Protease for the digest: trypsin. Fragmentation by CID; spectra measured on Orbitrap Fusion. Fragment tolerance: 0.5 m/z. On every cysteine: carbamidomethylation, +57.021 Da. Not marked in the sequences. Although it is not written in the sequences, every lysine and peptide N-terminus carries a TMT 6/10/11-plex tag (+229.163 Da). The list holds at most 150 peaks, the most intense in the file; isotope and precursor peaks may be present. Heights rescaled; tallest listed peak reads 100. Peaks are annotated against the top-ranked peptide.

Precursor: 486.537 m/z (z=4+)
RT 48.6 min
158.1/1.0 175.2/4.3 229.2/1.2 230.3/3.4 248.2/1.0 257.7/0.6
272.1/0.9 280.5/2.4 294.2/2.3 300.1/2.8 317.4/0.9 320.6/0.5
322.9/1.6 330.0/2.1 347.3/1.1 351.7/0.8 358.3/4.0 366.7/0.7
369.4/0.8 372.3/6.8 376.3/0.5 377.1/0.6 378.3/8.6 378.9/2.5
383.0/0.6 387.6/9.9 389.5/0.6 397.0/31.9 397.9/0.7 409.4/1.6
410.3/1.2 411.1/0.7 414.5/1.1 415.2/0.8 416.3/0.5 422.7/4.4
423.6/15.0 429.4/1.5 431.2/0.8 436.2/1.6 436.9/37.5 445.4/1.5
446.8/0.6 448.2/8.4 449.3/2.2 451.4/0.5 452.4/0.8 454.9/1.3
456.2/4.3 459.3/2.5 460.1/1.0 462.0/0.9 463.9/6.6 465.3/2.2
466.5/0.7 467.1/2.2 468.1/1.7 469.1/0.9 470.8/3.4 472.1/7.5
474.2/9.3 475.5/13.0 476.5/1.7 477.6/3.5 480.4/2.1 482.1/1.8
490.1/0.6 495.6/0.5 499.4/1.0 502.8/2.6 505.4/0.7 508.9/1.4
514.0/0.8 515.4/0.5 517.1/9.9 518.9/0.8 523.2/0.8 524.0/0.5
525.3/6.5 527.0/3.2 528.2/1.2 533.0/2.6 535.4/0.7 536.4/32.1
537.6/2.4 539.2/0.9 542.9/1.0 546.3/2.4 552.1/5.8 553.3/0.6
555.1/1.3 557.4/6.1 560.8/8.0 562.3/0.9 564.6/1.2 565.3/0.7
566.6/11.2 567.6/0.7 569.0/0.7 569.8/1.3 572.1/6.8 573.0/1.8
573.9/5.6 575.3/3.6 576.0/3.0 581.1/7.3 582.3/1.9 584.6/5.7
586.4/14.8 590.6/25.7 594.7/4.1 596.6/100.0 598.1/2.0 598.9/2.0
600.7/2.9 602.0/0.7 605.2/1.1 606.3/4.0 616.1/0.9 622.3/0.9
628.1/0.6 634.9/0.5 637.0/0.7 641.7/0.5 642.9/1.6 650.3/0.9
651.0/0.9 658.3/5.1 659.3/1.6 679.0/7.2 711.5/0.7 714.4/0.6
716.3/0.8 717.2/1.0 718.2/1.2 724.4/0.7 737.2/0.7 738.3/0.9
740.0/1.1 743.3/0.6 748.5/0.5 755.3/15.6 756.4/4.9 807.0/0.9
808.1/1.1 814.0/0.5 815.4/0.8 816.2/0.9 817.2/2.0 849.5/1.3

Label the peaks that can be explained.
- 436.9: b4^2
- 536.4: y9^2
- 397.0: b6^3
- 590.6: b12^3
- 755.3: y7
- 566.6: b11^3
- 517.1: b5^2
- 378.3: y7^2
- 448.2: y4
- 679.0: y12^2
- 658.3: y6
- 756.4: y7 iso1
- 594.7: b6^2
- 600.7: y10^2
- 449.3: y4 iso1
- 659.3: y6 iso1

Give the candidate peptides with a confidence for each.
* KGVECRPPLTTAR 0.99

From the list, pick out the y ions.
y4, y6, y7, y9, y10 and y12.